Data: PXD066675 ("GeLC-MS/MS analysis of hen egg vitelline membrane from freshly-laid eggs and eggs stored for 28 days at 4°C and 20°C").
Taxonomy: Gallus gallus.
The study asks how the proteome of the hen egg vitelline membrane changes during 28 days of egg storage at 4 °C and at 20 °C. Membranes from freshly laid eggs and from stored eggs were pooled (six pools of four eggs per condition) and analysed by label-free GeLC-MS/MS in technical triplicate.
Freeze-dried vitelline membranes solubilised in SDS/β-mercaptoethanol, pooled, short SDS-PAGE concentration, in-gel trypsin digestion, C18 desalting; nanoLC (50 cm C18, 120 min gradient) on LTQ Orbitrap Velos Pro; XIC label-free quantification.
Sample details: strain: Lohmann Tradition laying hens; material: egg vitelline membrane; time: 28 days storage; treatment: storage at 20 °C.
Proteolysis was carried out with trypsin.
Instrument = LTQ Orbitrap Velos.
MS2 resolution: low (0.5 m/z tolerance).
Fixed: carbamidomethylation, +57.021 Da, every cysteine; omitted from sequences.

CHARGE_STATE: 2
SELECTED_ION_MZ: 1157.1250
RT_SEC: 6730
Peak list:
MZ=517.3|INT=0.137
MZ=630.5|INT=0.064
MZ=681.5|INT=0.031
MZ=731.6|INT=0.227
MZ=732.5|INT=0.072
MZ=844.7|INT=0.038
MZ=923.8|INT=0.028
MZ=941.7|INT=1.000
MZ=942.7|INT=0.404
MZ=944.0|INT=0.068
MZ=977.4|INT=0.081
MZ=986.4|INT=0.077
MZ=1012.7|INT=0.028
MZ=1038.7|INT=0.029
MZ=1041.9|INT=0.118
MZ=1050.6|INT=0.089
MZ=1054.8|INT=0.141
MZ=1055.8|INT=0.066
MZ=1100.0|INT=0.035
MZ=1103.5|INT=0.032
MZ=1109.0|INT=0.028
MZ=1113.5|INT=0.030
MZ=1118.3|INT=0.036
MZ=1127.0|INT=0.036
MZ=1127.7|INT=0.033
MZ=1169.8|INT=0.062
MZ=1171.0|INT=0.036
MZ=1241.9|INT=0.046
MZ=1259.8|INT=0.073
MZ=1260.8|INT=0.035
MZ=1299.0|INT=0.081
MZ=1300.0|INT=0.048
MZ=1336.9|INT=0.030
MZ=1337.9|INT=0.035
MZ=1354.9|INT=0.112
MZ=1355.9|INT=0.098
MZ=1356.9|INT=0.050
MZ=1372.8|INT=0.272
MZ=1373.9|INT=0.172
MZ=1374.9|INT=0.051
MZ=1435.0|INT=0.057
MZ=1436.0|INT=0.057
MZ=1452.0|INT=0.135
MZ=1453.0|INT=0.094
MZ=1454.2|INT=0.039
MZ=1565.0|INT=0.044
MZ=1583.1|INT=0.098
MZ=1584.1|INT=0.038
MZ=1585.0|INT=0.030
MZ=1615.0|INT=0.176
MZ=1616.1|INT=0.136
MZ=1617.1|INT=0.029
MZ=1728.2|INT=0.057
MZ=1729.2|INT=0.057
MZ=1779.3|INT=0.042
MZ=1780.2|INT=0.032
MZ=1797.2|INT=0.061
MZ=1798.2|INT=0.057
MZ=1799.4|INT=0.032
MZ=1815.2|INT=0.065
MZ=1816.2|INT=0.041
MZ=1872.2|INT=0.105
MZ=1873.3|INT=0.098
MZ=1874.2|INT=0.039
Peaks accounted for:
517.3 y(5)
630.5 y(6) +L
731.6 y(7) +T
941.7 y(9) +PI
1054.8 y(10) +L
1169.8 y(11) +D
1299.0 y(12) +E
1452.0 y(13) +H(+15.99)
1615.0 y(14) +Y
1728.2 y(15) +L
1815.2 y(16) +S
1872.2 y(17) +G
986.4 y(18)^2+ +V
1259.8 b(11)
1372.8 b(12) +L
1583.1 b(14) +PI
923.8 y(9)-18
1435.0 y(13)-17
977.4 y(18)-18^2+
681.5 b(7)-18
1241.9 b(11)-18
1354.9 b(12)-18
1565.0 b(14)-18
1779.3 b(16)-18
732.5 y(7) isotope
942.7 y(9) isotope
1055.8 y(10) isotope
1260.8 b(11) isotope
1300.0 y(12) isotope
1373.9 b(12) isotope
1436.0 y(13)-17 isotope
1453.0 y(13) isotope
1584.1 b(14) isotope
1616.1 y(14) isotope
1729.2 y(15) isotope
1816.2 y(16) isotope
1873.3 y(17) isotope
Proposed peptide: ITQVGSLYH(+15.99)EDLPITLSAALR
Posterior probability: 0.75
Other possibilities: nothing close